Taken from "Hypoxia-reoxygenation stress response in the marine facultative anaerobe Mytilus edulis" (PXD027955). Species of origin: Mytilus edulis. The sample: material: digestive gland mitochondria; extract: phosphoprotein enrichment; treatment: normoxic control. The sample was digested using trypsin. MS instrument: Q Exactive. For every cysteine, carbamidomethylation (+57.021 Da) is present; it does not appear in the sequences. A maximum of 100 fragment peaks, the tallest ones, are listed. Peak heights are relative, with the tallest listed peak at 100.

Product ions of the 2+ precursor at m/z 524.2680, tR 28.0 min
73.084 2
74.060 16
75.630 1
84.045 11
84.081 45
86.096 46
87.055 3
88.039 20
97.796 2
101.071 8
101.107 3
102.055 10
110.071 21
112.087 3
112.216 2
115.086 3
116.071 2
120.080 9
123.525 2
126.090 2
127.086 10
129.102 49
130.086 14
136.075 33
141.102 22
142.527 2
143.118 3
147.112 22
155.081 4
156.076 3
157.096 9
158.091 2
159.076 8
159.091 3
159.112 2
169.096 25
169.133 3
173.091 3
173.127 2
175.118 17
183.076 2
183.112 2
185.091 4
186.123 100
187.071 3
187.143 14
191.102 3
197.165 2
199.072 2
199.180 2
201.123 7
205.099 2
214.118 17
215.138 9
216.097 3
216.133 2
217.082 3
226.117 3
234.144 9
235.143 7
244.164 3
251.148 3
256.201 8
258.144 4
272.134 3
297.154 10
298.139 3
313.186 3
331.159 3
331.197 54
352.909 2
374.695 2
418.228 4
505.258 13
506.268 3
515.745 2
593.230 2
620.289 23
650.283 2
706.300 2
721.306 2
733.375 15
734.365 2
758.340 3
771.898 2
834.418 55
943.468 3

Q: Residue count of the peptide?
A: The peptide has 10 residues.

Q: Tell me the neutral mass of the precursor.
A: Using (m/z − 1.00728) × 2, the mass is 1046.521 Da.

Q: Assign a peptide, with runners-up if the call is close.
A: NVTIDSSPSK 0.99

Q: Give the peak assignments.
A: 74.060 = Imm-T, 84.081 = Imm-K-17, 86.096 = Imm-L/I, 87.055 = a1, 88.039 = Imm-D, 101.107 = Imm-K, 129.102 = y1-18, 130.086 = y1-17, 147.112 = y1, 157.096 = internal SP-28, 173.127 = internal VT-28, 183.112 = internal VT-18, 185.091 = internal SP, 186.123 = a2, 187.143 = internal TI-28, 201.123 = internal VT, 214.118 = b2, 215.138 = internal TI, 216.133 = y2-18, 234.144 = y2, 297.154 = b3-18, 298.139 = b3-17, 313.186 = y3-18, 331.197 = y3, 418.228 = y4, 505.258 = y5, 620.289 = y6, 733.375 = y7, 834.418 = y8

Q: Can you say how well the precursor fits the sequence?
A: theoretical_mz=524.2695; error=-2.8 ppm.

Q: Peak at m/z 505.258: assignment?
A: The peak at m/z 505.258 belongs to y5, i.e. the last 5 residues (SSPSK), charge 1+.

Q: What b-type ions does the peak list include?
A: b2.